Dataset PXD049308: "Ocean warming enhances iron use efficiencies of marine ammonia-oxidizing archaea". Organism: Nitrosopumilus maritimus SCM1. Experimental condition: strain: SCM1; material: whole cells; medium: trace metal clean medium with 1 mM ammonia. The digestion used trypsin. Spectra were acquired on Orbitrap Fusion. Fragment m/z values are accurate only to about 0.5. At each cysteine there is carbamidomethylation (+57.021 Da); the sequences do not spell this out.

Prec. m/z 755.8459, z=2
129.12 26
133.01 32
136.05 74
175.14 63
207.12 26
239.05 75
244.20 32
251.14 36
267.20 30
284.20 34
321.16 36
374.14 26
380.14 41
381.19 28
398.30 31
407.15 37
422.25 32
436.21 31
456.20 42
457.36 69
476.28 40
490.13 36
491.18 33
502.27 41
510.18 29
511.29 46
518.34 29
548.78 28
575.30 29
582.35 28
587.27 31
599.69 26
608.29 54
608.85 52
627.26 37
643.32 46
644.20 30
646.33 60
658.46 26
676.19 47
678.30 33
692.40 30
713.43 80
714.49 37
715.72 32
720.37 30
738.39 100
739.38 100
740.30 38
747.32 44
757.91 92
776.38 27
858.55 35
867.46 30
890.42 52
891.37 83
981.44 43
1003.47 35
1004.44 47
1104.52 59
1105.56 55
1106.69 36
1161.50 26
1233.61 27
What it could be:
#1 YDQTIDEAGHYAK | 99%
PTMs: none; Error: +2.4 ppm; Protein: Sulfatase (Nmar_0663, A9A3D0); Protein positions: 176-188; Organism: Nitrosopumilus maritimus; Observed mass: 1509.677 Da
Assignments: y4 = 518.34, y5 = 575.30, y6 = 646.33, y8 = 890.42, y9 = 1003.47, y9^2+ = 502.27, y10 = 1104.52, b3 = 407.15, y1-H2O = 129.12, b4-H2O = 490.13, a2 = 251.14